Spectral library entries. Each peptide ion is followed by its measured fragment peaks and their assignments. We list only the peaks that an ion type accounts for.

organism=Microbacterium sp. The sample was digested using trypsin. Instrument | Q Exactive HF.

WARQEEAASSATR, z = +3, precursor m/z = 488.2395
[
[159.091, 78] immonium W
[175.119, 20] y1
[347.198, 14] y3
[434.233, 57] y4
[521.267, 100] y5
[592.306, 50] y6
[663.345, 20] y7
[800.361, 45] b6
]
Posterior probability: 99%

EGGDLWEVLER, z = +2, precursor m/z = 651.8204
[
[175.119, 29] y1
[304.162, 22] y2
[341.110, 27] b4-H2O
[516.314, 28] y4
[645.357, 69] y5
[831.438, 100] y6
]
Posterior probability: 99%

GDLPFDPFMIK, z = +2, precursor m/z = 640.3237
[
[120.081, 4] immonium F
[129.102, 9] y1-H2O
[130.087, 11] y1-NH3
[147.113, 25] y1
[173.055, 4] b2
[217.133, 41] internal PF-CO
[245.128, 33] internal PF
[260.198, 13] y2
[268.129, 3] b3-H2O
[286.140, 6] b3
[360.155, 40] internal PFD
[376.168, 35] internal PFM
[391.239, 12] y3
[489.253, 13] internal PFMI
[491.195, 6] internal DPFM
[497.755, 16] y8^2
[538.309, 4] y4
[604.277, 13] internal PFDPF
[635.358, 100] y5
[735.318, 21] internal PFDPFM
[750.384, 29] y6
[897.453, 36] y7
[994.507, 57] y8
]
Posterior probability: 99%